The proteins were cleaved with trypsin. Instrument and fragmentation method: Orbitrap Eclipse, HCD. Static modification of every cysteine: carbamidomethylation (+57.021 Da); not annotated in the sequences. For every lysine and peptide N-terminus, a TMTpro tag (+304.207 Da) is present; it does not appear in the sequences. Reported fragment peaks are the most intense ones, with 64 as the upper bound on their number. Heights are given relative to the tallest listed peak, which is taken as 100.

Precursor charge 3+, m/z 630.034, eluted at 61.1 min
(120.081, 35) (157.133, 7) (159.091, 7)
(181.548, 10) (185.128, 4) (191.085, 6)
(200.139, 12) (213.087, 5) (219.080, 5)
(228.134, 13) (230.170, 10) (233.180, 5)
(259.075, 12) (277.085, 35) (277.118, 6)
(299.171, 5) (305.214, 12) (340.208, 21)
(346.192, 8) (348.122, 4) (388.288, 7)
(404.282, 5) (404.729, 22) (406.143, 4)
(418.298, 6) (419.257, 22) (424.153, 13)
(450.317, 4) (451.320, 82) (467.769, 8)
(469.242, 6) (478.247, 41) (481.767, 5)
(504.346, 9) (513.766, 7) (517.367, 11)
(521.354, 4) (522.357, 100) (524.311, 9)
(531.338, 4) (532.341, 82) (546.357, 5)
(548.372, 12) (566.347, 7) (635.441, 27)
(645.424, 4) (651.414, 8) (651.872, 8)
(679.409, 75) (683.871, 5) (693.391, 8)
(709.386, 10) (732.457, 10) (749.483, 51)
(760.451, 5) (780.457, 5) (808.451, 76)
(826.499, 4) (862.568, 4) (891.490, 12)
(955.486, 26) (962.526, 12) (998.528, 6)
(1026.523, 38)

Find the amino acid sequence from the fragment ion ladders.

Given a precursor m/z of 630.034 and a charge of 3+, the neutral mass equals 1887.080 Da.

From the C-terminus, the y series, with water plus one proton (19.018) as its origin:
y1 451.320: +432.302 = K(+304.21)
y2 522.357: +71.037 = A
y3 635.441: +113.084 = L/I
y4 749.483: +114.042 = N
y5 862.568: +113.085 = L/I
Remainder from the last y ion to MH+: 1025.52 = residues not identified by this step

b ladder, read from the N-terminal end, beginning with a proton (1.007):
b1 419.257: +418.250 = N with the terminal +304.21
b2 532.341: +113.084 = L/I
b3 679.409: +147.068 = F
b4 808.451: +129.042 = E
b5 955.486: +147.035 = M(+15.99)
b6 1026.523: +71.037 = A

The assignment is NLFEM(ox)AINLAK, and calculation gives its mass as 1887.079 Da. The steps do not tell L from I, so the letters chosen there are not shown by the ladders.

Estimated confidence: 99%
Identified fragments:
120.08 imm F
157.13 int. AI-CO
185.13 int. AI
191.09 int. M(ox)A-CO
200.14 int. IN-CO
219.08 int. M(ox)A
228.13 int. IN
259.08 int. EM(ox)-H2O
277.09 int. EM(ox)
277.12 int. FE
299.17 int. AIN
305.21 cleaved tag
348.12 int. EM(ox)A
406.14 int. FEM(ox)-H2O
419.26 b(1)
424.15 int. FEM(ox)
451.32 y(1)
504.35 a(2)
522.36 y(2)
532.34 b(2)
635.44 y(3)
651.41 a(3)
679.41 b(3)
732.46 y(4)-NH3
749.48 y(4)
780.46 a(4)
808.45 b(4)
862.57 y(5)
891.49 b(5)-CH4SO
955.49 b(5)
962.53 b(6)-CH4SO
998.53 a(6)
1026.52 b(6)